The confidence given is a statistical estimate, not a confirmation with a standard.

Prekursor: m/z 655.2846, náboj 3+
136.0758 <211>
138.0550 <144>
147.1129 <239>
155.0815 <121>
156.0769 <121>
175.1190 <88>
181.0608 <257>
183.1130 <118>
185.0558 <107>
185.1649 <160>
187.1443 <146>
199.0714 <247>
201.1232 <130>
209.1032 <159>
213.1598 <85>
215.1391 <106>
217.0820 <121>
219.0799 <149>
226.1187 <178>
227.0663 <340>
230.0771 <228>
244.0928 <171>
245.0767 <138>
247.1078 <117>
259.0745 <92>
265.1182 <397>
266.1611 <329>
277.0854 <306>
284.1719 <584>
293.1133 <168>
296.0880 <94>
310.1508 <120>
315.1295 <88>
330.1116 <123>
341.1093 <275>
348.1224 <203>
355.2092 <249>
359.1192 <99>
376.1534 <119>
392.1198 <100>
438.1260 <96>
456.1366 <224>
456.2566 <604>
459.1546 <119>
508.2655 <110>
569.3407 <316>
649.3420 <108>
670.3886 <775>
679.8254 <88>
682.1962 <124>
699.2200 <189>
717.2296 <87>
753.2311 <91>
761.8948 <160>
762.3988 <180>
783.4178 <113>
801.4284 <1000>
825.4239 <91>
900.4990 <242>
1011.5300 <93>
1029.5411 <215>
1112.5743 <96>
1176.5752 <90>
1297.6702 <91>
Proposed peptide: EDNDNEAM[Oxidation]EVMTITAHK
Confidence in the match: 99%
Could also be: n/a
Mods: oxidation on M8 | Molecular formula: C78H126N22O33S2 | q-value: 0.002 | Species: Aliivibrio salmonicida | Neutral mass: 1962.832 Da
Peak annotations: y_1 147.11 | internal TI-28 187.14 | internal AH 209.10 | internal TI 215.14 | a_2 217.08 | internal AM[Oxidation] 219.08 | b_2-18 227.07 | internal DN 230.08 | internal NE 244.09 | b_2 245.08 | internal M[Oxidation]E-18 259.07 | y_2-18 266.16 | internal M[Oxidation]E 277.09 | y_2 284.17 | internal TAH 310.15 | internal NEA 315.13 | internal EAM[Oxidation]-18 330.11 | b_3-18 341.11 | internal EAM[Oxidation] 348.12 | y_3 355.21 | b_3 359.12 | internal M[Oxidation]EV 376.15 | b_4-18 456.14 | y_4 456.26 | y_5 569.34 | y_6 670.39 | y_12-18^2 679.83 | b_6-18 699.22 | b_6 717.23 | y_7-18 783.42 | y_7 801.43 | y_8 900.50 | y_9-18 1011.53 | y_9 1029.54 | y_10-64 1112.57 | y_10 1176.58

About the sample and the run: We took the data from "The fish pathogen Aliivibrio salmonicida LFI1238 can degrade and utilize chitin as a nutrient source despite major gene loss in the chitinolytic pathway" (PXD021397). The biological material was derived from Aliivibrio salmonicida LFI1238. Conditions of this sample: strain: LFI1238; medium: minimal medium with 1% beta-chitin as sole carbon source; time: mid-exponential phase. The proteins underwent trypsin digestion. Run on Q Exactive, fragmented with HCD.